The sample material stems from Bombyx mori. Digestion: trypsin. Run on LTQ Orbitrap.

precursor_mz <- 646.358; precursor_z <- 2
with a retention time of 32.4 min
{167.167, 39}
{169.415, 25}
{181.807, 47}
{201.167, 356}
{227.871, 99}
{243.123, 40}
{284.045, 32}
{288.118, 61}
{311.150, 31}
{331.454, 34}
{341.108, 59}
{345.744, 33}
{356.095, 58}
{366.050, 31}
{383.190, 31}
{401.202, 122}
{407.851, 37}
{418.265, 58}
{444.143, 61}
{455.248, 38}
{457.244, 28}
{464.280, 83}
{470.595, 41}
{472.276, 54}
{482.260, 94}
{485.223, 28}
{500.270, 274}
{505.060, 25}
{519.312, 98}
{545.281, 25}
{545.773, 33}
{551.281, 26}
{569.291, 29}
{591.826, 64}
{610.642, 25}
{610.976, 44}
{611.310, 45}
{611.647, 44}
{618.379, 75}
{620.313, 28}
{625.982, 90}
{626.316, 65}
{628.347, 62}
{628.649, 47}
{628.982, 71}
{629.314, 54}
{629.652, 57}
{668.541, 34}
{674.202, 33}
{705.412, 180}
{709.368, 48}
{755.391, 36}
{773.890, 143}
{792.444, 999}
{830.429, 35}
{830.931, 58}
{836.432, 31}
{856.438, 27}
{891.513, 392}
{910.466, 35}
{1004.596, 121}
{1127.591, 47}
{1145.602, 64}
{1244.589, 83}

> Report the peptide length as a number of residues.
It contains 13 residues.

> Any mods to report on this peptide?
No reportable modification.

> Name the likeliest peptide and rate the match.
TGELVSSVTTAVK
Match probability: 0.99

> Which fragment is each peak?
288.118  b3
383.190  b4-H2O
401.202  b4
418.265  y4
472.276  a5
482.260  b5-H2O
500.270  b5
519.312  y5
569.291  b6-H2O
618.379  y6
705.412  y7
755.391  b8-H2O
792.444  y8
856.438  b9-H2O
891.513  y9
1004.596  y10
1127.591  b12-H2O
1145.602  b12

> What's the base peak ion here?
Peak m/z 792.444 -> y8: the last 8 residues (SSVTTAVK), charge 1+.

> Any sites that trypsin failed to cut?
None were missed.